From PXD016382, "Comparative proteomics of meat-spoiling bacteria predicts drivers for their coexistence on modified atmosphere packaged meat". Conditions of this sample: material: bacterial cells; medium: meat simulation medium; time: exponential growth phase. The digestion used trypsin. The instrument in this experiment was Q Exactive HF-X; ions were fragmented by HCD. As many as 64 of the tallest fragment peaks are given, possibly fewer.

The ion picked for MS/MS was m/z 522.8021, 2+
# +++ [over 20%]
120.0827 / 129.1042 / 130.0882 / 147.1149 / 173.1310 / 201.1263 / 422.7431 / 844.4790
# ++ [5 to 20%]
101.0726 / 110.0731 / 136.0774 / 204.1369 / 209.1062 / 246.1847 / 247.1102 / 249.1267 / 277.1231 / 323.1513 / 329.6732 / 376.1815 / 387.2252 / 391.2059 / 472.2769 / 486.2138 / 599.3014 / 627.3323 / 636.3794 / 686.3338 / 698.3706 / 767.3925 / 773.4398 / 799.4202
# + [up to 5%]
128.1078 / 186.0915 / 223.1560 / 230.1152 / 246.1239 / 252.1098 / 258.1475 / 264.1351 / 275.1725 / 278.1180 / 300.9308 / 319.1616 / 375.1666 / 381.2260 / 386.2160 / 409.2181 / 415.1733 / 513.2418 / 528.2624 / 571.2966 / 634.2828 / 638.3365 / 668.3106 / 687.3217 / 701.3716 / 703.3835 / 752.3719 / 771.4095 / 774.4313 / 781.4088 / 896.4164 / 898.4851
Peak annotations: 147.1149 [y1], 246.1847 [y2], 636.3794 [y5], 773.4398 [y6], 387.2252 [y6²⁺], 844.4790 [y7], 422.7431 [y7²⁺], 472.2769 [y8²⁺], 201.1263 [b2], 686.3338 [b6], 799.4202 [b7], 898.4851 [b8], 129.1042 [y1-H2O], 130.0882 [y1-NH3], 781.4088 [b7-H2O], 391.2059 [b7-H2O²⁺], 173.1310 [a2], 209.1062 [int(AH)], 278.1180 [int(NY)], 323.1513 [int(AHN)], 486.2138 [int(AHNY)], 528.2624 [int(HNYL)], 110.0731 [immonium H], 136.0774 [immonium Y]
Rank 1: TVAHNYLVK
Chance of being right: 0.99
Modifications: none
Mass error: +12.7 ppm
Backbone bonds with an ion: 7 of 8
Source protein: ABC transporter permease/substrate-binding protein (RAK27_00120, A0AAW9JP06)
Residues: 491-499
Species: Carnobacterium maltaromaticum
Residues whose order the peaks leave open: N5-Y6